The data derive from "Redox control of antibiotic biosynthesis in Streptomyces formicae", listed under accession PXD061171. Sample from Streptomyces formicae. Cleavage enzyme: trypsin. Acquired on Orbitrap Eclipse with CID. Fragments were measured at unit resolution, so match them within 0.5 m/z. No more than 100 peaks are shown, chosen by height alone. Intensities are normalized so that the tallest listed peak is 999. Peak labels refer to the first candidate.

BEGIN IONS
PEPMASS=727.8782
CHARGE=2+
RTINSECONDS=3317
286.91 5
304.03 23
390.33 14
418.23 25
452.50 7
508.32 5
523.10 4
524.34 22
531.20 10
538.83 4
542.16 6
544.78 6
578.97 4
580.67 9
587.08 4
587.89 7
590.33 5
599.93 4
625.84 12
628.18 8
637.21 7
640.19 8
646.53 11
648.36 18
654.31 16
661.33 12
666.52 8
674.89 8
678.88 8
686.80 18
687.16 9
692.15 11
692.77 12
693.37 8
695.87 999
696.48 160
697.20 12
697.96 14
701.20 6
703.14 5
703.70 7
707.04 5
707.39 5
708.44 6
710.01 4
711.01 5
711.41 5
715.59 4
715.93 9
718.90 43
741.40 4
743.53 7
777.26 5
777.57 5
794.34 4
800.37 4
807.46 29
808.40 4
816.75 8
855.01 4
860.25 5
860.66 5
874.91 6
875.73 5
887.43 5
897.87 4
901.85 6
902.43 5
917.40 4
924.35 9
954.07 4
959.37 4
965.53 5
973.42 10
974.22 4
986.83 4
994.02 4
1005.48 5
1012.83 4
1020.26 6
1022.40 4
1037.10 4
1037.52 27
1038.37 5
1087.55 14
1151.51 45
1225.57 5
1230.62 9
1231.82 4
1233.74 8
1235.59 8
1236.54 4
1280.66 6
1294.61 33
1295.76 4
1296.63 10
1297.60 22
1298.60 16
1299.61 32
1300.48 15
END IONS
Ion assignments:
- y2 +ER, 304.03
- y9, 1037.52
- b1 +[TMTpro]-I, 418.23
- b4 +LM[Oxidation]E, 807.46
- b8, 1151.51
- precursor-18(2+), 718.90
- b4 13C, 808.40
- y9 13C, 1038.37
Possible identities:
  [TMTpro]-ILM[Oxidation]EASGEER (prob. 0.90)
Molecular formula: C54[13C]7H104N14[15N]2O22S
Theoretical neutral mass: 1453.7407 Da
Mass error: +0.8 ppm
Species: Streptomyces formicae
Measured neutral mass: 1453.742 Da
Order taken from the database: L2-E4, A5-E8, E9-R10